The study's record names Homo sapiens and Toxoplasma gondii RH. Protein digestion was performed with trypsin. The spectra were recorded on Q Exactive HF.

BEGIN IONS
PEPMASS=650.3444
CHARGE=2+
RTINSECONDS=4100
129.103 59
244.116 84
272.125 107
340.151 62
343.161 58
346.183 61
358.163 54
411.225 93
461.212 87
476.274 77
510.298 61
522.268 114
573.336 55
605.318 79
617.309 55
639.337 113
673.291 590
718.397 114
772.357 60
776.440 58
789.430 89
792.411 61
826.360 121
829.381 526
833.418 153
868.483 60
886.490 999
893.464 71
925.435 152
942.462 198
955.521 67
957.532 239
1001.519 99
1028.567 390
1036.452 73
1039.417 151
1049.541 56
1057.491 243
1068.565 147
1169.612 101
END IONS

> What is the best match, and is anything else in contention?
1. DGVAAPALEVETK - secure

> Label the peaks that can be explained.
129.103 (y1-H2O); 272.125 (b3); 343.161 (b4); 411.225 (int(PALE)); 476.274 (y4); 605.318 (y5); 639.337 (int(PALEVE)); 718.397 (y6); 789.430 (y7); 868.483 (y8-H2O); 886.490 (y8); 957.532 (y9); 1028.567 (y10)
Further peaks fit a co-eluting peptide: EIDIGVPDDNGR, 2+, precursor 650.31. Ions: 346.183 (y3); 358.163 (b3); 461.212 (y4); 673.291 (y6); 772.357 (y7); 829.381 (y8); 942.462 (y9); 1057.491 (y10)